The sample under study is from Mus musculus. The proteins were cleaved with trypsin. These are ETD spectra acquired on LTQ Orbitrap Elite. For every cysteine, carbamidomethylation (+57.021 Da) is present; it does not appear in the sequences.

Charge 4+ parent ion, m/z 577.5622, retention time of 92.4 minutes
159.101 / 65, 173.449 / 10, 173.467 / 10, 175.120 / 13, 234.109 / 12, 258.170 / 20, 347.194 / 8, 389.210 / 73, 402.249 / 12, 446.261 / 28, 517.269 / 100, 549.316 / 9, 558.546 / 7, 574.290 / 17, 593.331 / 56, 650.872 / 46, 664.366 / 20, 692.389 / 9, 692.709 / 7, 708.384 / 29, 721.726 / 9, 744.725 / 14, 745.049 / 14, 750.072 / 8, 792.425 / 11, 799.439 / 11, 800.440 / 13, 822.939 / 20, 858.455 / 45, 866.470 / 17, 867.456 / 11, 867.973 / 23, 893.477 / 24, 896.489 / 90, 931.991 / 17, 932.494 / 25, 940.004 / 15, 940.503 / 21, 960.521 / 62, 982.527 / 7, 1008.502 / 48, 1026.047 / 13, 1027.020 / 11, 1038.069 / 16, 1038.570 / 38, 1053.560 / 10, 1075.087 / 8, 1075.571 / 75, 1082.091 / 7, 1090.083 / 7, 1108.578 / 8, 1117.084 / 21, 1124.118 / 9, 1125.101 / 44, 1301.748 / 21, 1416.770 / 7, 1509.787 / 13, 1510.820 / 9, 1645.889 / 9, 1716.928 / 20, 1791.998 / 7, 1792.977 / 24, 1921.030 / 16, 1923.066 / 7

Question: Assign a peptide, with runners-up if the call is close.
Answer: ESLVFAQTDKPIYKPGQMVR
Estimated confidence: 99%

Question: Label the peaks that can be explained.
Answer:
159.10  z1
175.12  y1
234.11  c2
258.17  z2
347.19  c3
389.21  z3
446.26  c4
517.27  z4
574.29  z5
593.33  c5
650.87  z11 2+
664.37  c6
708.38  z12 2+
792.43  c7
799.44  z7
822.94  z14 2+
858.46  z15 2+
867.97  c15 2+
893.48  c8
896.49  c16 2+
931.99  z16 2+
932.49  z16 2+ isotope
960.52  c17 2+
1008.50  c9
1026.05  c18 2+
1038.07  z18 2+
1038.57  z18 2+ isotope
1301.75  z11+H
1416.77  z12+H
1509.79  c13

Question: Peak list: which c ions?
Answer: c2, c3, c4, c5, c6, c7, c8, c9, c13, c15, c16, c17 and c18.

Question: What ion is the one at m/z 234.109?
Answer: Peak at m/z 234.109, assigned c2: the first 2 residues (ES), charge 1+.